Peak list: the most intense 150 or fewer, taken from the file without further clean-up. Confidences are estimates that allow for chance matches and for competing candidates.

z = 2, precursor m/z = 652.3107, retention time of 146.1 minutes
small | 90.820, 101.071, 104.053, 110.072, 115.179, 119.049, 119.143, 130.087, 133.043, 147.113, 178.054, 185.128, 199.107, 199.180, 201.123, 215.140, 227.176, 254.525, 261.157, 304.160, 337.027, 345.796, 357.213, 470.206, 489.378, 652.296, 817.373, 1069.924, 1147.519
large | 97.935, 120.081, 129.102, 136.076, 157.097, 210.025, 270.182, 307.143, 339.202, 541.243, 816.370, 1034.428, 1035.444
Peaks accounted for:
* 101.07 = immonium Q
* 104.05 = immonium M
* 120.08 = immonium F
* 129.10 = a1
* 130.09 = y1-NH3
* 133.04 = immonium C(cam)
* 136.08 = immonium Y
* 147.11 = y1
* 157.10 = b1
* 201.12 = internal-IS
* 270.18 = b2
* 307.14 = y2
* 339.20 = b3-H2O
* 357.21 = b3
* 470.21 = y3
* 541.24 = y4
* 816.37 = y6
* 817.37 = y6 iso1
* 1147.52 = y9
Sequences that fit:
  [+43.0058]-IISMFQAYC[+57.0215]K, fairly confident
Chemical formula: C58H90N14O16S2
Monoisotopic mass: 1302.6101 Da
Mass error: -2.5 ppm
Bonds covered: 8 of 9
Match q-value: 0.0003
Protein's organism: Nematostella vectensis
Measured neutral mass: 1302.607 Da
Order not shown by the fragments: F5-Q6

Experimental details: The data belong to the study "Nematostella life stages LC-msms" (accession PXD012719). Species of origin: Nematostella vectensis. Protein cleavage by trypsin. These are HCD spectra acquired on Q Exactive.